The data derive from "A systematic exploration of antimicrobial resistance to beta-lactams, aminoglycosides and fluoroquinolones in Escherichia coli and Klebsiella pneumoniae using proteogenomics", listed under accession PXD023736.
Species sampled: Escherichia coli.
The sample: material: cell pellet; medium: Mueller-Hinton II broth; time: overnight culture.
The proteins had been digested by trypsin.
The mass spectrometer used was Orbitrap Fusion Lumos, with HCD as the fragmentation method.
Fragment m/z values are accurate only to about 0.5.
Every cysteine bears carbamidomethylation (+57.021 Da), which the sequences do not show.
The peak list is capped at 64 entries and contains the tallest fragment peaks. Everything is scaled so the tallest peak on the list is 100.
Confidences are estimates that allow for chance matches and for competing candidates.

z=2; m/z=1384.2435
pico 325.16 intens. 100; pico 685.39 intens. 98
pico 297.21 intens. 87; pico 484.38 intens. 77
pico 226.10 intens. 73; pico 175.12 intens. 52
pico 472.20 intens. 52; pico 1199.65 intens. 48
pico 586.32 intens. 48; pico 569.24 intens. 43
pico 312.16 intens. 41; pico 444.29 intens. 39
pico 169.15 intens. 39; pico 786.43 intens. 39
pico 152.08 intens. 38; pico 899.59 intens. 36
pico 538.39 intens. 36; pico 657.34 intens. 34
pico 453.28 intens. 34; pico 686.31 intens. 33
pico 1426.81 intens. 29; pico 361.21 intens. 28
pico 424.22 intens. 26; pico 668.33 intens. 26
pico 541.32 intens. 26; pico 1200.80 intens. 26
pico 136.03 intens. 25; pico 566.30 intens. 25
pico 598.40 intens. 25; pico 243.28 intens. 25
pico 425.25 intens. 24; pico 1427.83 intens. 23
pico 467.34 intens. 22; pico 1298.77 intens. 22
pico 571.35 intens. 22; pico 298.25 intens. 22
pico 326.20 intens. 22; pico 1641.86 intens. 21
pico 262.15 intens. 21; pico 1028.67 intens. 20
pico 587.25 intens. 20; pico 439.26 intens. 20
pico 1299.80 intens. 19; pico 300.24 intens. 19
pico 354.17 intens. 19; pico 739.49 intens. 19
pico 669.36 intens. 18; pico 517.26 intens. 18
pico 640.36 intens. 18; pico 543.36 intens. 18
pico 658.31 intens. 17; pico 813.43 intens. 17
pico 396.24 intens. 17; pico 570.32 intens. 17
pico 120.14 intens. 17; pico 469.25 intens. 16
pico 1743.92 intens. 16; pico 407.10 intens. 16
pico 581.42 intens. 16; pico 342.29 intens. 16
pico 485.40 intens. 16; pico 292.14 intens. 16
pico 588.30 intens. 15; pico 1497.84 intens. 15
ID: AGIPAGVFNVVTGSAGAVGNELTSNPLVR
Match confidence: almost certain
Close rivals: -
Modifications: none
Molecular formula: C121H199N35O39
Monoisotopic mass: 2766.4664 Da
Precursor mass error: +2.2 ppm
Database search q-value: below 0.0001
Source protein: Succinate-semialdehyde dehydrogenase I (gabD, A0A9Q6ZJ00)
Location: 199-227
Observed mass: 2766.472 Da
Peaks accounted for:
pico 325.16 intens. 100 [?]; pico 685.39 intens. 98 [y(6)]
pico 297.21 intens. 87 [?]; pico 484.38 intens. 77 [y(4)]
pico 226.10 intens. 73 [?]; pico 175.12 intens. 52 [y(1)]
pico 472.20 intens. 52 [?]; pico 1199.65 intens. 48 [y(11)]
pico 586.32 intens. 48 [?]; pico 569.24 intens. 43 [?]
pico 312.16 intens. 41 [?]; pico 444.29 intens. 39 [?]
pico 169.15 intens. 39 [?]; pico 786.43 intens. 39 [y(7)]
pico 152.08 intens. 38 [?]; pico 899.59 intens. 36 [y(8)]
pico 538.39 intens. 36 [?]; pico 657.34 intens. 34 [?]
pico 453.28 intens. 34 [?]; pico 686.31 intens. 33 [y(6) 13C]
pico 1426.81 intens. 29 [y(14)]; pico 361.21 intens. 28 [?]
pico 424.22 intens. 26 [?]; pico 668.33 intens. 26 [y(6)-NH3]
pico 541.32 intens. 26 [?]; pico 1200.80 intens. 26 [y(11) 13C]
pico 136.03 intens. 25 [?]; pico 566.30 intens. 25 [b(7)]
pico 598.40 intens. 25 [y(5)]; pico 243.28 intens. 25 [?]
pico 425.25 intens. 24 [?]; pico 1427.83 intens. 23 [y(14) 13C]
pico 467.34 intens. 22 [b(6) or y(4)-NH3]; pico 1298.77 intens. 22 [y(12)]
pico 571.35 intens. 22 [?]; pico 298.25 intens. 22 [?]
pico 326.20 intens. 22 [?]; pico 1641.86 intens. 21 [y(17)]
pico 262.15 intens. 21 [?]; pico 1028.67 intens. 20 [y(9)]
pico 587.25 intens. 20 [?]; pico 439.26 intens. 20 [a(6)]
pico 1299.80 intens. 19 [y(12) 13C]; pico 300.24 intens. 19 [?]
pico 354.17 intens. 19 [?]; pico 739.49 intens. 19 [?]
pico 669.36 intens. 18 [?]; pico 517.26 intens. 18 [?]
pico 640.36 intens. 18 [?]; pico 543.36 intens. 18 [?]
pico 658.31 intens. 17 [?]; pico 813.43 intens. 17 [?]
pico 396.24 intens. 17 [?]; pico 570.32 intens. 17 [?]
pico 120.14 intens. 17 [imm(F)]; pico 469.25 intens. 16 [?]
pico 1743.92 intens. 16 [?]; pico 407.10 intens. 16 [?]
pico 581.42 intens. 16 [y(5)-NH3]; pico 342.29 intens. 16 [?]
pico 485.40 intens. 16 [y(4) 13C]; pico 292.14 intens. 16 [?]
pico 588.30 intens. 15 [?]; pico 1497.84 intens. 15 [y(15)]